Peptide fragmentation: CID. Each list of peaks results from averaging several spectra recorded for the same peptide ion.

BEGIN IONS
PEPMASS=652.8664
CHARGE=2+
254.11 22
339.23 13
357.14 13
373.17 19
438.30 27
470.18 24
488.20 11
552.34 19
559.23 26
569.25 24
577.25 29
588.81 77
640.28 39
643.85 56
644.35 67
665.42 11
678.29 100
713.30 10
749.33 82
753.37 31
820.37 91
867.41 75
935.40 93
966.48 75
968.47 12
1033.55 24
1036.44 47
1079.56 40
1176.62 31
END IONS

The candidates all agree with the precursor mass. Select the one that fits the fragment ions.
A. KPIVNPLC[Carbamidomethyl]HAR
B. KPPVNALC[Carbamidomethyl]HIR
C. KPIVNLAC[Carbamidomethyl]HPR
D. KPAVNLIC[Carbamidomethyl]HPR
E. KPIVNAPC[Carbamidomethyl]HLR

Best fit: C
Counting the matched b and y ions gives 9 for A, 3 for B, 13 for C, 5 for D and 9 for E.

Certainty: 0.99
Annotation:
m/z 588.81: y10²⁺
m/z 966.48: y8
m/z 867.41: y7
m/z 644.35: precursor-NH3²⁺
m/z 643.85: precursor-H2O²⁺
m/z 1079.56: y9
m/z 640.28: y5
m/z 1176.62: y10
m/z 753.37: y6
m/z 438.30: b4
m/z 1033.55: b9
m/z 569.25: y4
m/z 552.34: b5
m/z 339.23: b3
m/z 665.42: b6